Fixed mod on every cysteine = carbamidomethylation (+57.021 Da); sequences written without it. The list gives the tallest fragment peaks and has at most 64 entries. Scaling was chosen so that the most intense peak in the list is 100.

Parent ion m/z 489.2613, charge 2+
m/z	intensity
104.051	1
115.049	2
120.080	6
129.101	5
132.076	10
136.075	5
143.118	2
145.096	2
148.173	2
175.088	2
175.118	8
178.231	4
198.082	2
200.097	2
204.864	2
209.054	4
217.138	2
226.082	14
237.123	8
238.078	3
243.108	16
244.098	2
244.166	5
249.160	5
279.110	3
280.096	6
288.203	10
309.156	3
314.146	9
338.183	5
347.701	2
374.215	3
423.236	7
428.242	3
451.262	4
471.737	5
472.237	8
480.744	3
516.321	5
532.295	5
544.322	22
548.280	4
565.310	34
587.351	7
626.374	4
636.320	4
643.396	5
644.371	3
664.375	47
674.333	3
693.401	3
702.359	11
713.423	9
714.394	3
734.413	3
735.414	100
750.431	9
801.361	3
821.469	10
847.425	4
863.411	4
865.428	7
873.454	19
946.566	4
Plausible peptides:
* NQAVNYLR (0.99)
Modifications: none
Share of listed intensity explained: 49%
Cleavages seen: 6 of 7
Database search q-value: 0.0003
Source protein: Charged multivesicular body protein 1, isoform A (Chmp1, Q95SH2)
Protein positions: 62-69
Organism: Drosophila melanogaster
Assigned peaks:
104.051	1	unassigned
115.049	2	unassigned
120.080	6	unassigned
129.101	5	unassigned
132.076	10	unassigned
136.075	5	immonium Y
143.118	2	unassigned
145.096	2	unassigned
148.173	2	unassigned
175.088	2	unassigned
175.118	8	y(1)
178.231	4	unassigned
198.082	2	unassigned
200.097	2	unassigned
204.864	2	unassigned
209.054	4	unassigned
217.138	2	unassigned
226.082	14	b(2)-NH3
237.123	8	unassigned
238.078	3	unassigned
243.108	16	b(2)
244.098	2	unassigned
244.166	5	unassigned
249.160	5	unassigned
279.110	3	unassigned
280.096	6	unassigned
288.203	10	y(2)
309.156	3	unassigned
314.146	9	b(3)
338.183	5	unassigned
347.701	2	unassigned
374.215	3	unassigned
423.236	7	unassigned
428.242	3	unassigned
451.262	4	y(3)
471.737	5	unassigned
472.237	8	unassigned
480.744	3	prec-NH3++
516.321	5	unassigned
532.295	5	unassigned
544.322	22	unassigned
548.280	4	y(4)-NH3
565.310	34	y(4)
587.351	7	unassigned
626.374	4	unassigned
636.320	4	unassigned
643.396	5	unassigned
644.371	3	unassigned
664.375	47	y(5)
674.333	3	unassigned
693.401	3	unassigned
702.359	11	unassigned
713.423	9	unassigned
714.394	3	unassigned
734.413	3	unassigned
735.414	100	y(6)
750.431	9	unassigned
801.361	3	unassigned
821.469	10	unassigned
847.425	4	unassigned
863.411	4	unassigned
865.428	7	unassigned
873.454	19	unassigned
946.566	4	unassigned

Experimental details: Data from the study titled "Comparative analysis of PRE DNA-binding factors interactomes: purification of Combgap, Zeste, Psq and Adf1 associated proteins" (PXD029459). Source organism: Drosophila melanogaster. Conditions of this sample: strain: S2 cells; material: nuclear extract; extract: immunoprecipitation eluate. Digestion was done with trypsin. Recorded on Orbitrap Fusion Lumos.